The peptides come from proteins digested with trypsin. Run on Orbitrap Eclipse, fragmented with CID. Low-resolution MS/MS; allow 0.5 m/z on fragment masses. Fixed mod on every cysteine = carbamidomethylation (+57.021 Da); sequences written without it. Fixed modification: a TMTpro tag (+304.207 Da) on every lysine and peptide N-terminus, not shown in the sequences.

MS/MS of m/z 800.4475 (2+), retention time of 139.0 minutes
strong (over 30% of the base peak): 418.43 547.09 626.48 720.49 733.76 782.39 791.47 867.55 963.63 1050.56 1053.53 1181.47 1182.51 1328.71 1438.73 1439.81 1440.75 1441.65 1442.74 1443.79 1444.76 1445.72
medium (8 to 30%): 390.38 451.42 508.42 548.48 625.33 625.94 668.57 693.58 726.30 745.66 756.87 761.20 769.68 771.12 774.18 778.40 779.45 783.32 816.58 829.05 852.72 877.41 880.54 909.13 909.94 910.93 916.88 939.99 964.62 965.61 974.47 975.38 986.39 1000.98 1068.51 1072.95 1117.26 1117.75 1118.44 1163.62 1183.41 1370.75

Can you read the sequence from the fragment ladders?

Precursor (2+) at m/z 800.4475: neutral mass 1598.880 Da.

Reading from the C-terminal end, the y series starts at water plus a proton (19.018):
y(n) 720.49: +701.47 = a gap, left open
y(n) 867.55: +147.06 = F
y(n) 1053.53: +185.98 = W
y(n) 1182.51: +128.98 = E
Gap between the last y ion and the whole peptide (MH+): 417.38 = L/I with the terminal +304.21

Start at 1.007 (a proton) and follow the b series from the N-terminus:
b1 418.43: +417.42 = L/I with the terminal +304.21
b2 547.09: +128.66 = E
b4 880.54: +333.45 = perhaps F + W, or M(+15.99) + W (order unknown)
b6 1068.51: +187.97 = perhaps G + M, or S + T (order unknown)
b7 1181.47: +112.96 = L/I
b8 1328.71: +147.24 = F
MH+ - H2O - last b ion: 253.17 = perhaps P + R (order unknown)

These steps get as far as LEWF[187.97 Da]LF[253.17 Da], leaving the gaps open. I and L are not distinguished.

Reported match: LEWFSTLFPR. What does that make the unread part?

ST accounts for the 187.97 gap (calc. 188.080).
PR accounts for the 253.17 gap (calc. 253.154).
Its calculated mass is 1598.878 Da, and the precursor gives 1598.880.

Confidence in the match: 99%
Assigned peaks: 720.49 y6; 867.55 y7 +F; 1053.53 y8 +W; 1182.51 y9 +E; 418.43 b1 +L; 547.09 b2 +E; 880.54 b4 +WF; 1068.51 b6 +ST; 1181.47 b7 +L; 1328.71 b8 +F; 1050.56 b6-H2O; 1163.62 b7-H2O; 390.38 a1; 791.47 precursor-H2O++; 1183.41 y9 13C